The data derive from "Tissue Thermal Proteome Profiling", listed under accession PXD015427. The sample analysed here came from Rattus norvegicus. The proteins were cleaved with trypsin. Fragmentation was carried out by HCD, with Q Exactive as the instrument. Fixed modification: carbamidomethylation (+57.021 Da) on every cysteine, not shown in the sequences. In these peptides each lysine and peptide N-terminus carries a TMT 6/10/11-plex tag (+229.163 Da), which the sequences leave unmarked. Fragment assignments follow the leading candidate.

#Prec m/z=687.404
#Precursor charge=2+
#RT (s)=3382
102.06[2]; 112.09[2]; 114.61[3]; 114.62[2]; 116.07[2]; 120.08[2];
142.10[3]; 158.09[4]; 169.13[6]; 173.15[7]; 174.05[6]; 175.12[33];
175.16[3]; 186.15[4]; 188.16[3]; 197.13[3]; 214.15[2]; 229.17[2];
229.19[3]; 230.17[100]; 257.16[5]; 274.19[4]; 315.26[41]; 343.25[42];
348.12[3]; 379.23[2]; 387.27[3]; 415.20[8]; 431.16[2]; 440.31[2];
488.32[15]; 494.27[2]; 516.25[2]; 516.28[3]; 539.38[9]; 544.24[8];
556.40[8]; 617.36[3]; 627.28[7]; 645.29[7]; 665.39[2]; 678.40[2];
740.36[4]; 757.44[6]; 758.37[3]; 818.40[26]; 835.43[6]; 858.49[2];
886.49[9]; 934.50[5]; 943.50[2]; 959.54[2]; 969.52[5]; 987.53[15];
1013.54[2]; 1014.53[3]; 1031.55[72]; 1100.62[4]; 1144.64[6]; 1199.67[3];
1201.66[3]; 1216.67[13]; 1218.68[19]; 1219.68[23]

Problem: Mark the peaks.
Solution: 175.12 [y1] | 274.19 [y2] | 387.27 [y3] | 488.32 [y4] | 617.36 [y5] | 835.43 [y6] | 934.50 [y7] | 1031.55 [y8] | 516.28 [y8^2+] | 343.25 [b1] | 440.31 [b2] | 539.38 [b3] | 757.44 [b4] | 886.49 [b5] | 987.53 [b6] | 1100.62 [b7] | 158.09 [y1-NH3] | 257.16 [y2-NH3] | 818.40 [y6-NH3] | 1013.54 [y8-H2O] | 1014.53 [y8-NH3] | 969.52 [b6-H2O] | 315.26 [a1] | 858.49 [a5] | 959.54 [a6] | 678.40 [prec-H2O^2+] | 169.13 [internal-PV-CO] | 197.13 [internal-PV] | 348.12 [internal-W(+31.99)E] | 415.20 [internal-PVW(+31.99)] | 544.24 [internal-PVW(+31.99)E] | 645.29 [internal-PVW(+31.99)ET] | 758.37 [internal-PVW(+31.99)ETI] | 102.06 [immonium E] | 112.09 [immonium R-NH3] | 230.17 [intact tag]

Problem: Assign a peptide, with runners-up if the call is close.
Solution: LPVW(+31.99)ETIVR (90%)

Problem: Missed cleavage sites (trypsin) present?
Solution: None present.

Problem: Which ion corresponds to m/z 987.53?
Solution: m/z 987.53 is assigned as b6, that is, the first 6 residues (LPVWET), charge 1+.